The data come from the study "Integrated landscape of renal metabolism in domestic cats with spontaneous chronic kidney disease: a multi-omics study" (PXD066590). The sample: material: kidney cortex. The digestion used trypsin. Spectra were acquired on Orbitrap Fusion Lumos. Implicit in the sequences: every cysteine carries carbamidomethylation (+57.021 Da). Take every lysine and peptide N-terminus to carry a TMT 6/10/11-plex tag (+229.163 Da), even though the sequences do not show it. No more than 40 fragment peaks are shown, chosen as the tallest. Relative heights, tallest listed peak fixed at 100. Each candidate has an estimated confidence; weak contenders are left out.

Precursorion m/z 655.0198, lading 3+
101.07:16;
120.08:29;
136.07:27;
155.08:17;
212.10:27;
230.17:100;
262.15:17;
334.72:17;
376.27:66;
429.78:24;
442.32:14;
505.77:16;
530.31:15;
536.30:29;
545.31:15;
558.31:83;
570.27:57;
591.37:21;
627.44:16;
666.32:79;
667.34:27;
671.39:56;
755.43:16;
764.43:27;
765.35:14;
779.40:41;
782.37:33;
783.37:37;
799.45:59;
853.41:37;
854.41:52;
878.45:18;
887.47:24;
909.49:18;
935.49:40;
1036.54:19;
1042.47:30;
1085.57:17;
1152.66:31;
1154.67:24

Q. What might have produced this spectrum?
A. AQELQQTGVLGAFESR
Confidence: 99%

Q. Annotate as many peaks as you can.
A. imm(Q) (101.07); imm(F) (120.08); intact tag (230.17); y2 (262.15); a3 (530.31); b3 (558.31); y6 (666.32); b4 (671.39); y7 (779.40); b5 (799.45); y9 (935.49); y10 (1036.54); b8 (1085.57)

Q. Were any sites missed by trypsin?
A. There are none.